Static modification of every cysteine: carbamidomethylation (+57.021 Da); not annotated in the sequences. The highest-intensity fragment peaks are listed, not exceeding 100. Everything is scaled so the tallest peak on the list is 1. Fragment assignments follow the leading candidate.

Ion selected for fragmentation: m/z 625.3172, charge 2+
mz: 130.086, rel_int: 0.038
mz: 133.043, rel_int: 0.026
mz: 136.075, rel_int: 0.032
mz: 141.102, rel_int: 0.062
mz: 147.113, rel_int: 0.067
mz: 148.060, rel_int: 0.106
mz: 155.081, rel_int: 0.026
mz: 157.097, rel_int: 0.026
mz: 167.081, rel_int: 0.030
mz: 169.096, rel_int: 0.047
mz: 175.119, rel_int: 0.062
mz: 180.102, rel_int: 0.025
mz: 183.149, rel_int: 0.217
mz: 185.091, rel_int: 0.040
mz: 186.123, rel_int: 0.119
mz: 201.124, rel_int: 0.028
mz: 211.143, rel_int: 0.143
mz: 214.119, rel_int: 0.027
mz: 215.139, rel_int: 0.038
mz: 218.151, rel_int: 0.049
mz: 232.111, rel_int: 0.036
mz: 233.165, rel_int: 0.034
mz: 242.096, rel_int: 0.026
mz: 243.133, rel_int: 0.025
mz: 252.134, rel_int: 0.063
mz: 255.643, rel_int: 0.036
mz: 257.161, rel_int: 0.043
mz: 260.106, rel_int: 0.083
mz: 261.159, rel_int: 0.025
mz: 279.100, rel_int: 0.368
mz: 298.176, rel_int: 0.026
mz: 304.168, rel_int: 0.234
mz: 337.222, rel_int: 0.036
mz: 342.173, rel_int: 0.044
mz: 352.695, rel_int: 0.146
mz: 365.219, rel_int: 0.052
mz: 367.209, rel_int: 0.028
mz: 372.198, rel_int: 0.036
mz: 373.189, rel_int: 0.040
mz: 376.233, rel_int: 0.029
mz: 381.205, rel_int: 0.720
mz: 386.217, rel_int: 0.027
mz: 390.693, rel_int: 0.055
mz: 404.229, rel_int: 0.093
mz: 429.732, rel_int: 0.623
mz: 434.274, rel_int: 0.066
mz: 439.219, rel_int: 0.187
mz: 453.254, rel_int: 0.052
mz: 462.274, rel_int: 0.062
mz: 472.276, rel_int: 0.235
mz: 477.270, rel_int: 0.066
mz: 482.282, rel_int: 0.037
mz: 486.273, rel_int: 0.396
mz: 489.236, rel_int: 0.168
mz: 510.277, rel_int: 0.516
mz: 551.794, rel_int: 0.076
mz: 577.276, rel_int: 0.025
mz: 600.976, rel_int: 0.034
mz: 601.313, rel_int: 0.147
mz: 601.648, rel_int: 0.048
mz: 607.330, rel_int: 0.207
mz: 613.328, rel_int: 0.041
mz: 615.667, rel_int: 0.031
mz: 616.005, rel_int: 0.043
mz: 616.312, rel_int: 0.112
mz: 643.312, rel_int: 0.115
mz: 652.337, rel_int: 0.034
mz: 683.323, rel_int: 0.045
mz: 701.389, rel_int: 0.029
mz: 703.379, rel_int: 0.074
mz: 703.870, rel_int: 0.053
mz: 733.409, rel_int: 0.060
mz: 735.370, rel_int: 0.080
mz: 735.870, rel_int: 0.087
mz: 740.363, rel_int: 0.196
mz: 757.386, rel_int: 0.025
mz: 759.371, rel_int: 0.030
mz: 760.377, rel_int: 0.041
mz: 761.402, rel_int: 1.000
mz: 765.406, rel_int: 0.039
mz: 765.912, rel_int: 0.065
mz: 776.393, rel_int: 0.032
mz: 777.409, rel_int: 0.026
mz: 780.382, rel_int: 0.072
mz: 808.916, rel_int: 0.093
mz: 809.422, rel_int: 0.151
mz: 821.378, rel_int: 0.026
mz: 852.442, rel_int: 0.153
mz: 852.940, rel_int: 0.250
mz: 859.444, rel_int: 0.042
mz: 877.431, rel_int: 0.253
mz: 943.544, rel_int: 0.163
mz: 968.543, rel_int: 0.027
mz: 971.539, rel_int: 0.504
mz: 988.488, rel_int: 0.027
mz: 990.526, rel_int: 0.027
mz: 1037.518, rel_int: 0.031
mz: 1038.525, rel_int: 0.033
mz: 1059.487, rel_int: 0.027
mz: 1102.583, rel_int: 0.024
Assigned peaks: immonium C(cam) at 133.043 | y1 at 175.119 | a2 at 232.111 | b2-H2O at 242.096 | b2 at 260.106 | b3 at 373.189 | y7++ at 390.693 | y8++ at 439.219 | prec-H2O++ at 616.312 | y6 at 683.323 | a7 at 733.409 | b7 at 761.402 | y7 at 780.382 | y8 at 877.431 | y9 at 990.526
Peptide: QMLPPPPCPGR
Estimated confidence: 90%
Molecular formula: C54H88N16O14S2 | Theoretical neutral mass: 1248.6107 Da | Error: +7.3 ppm | Matched intensity: 20% | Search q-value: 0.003 | Source protein: SHC-transforming protein 1 (Shc1, G3HC68) | Location: 405-415 | Taxon: Cricetulus griseus | Order not fixed by the main ion series: Q1-M2, C8-G10

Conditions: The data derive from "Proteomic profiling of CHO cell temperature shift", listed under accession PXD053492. Material from Cricetulus griseus was analysed. Sample conditions: strain: CHO-K1 (monoclonal antibody producing); material: cells; medium: SFM-II; treatment: temperature shift to 31 °C. Peptides were generated by digestion with trypsin. Fragmentation by HCD; spectra measured on Orbitrap Eclipse.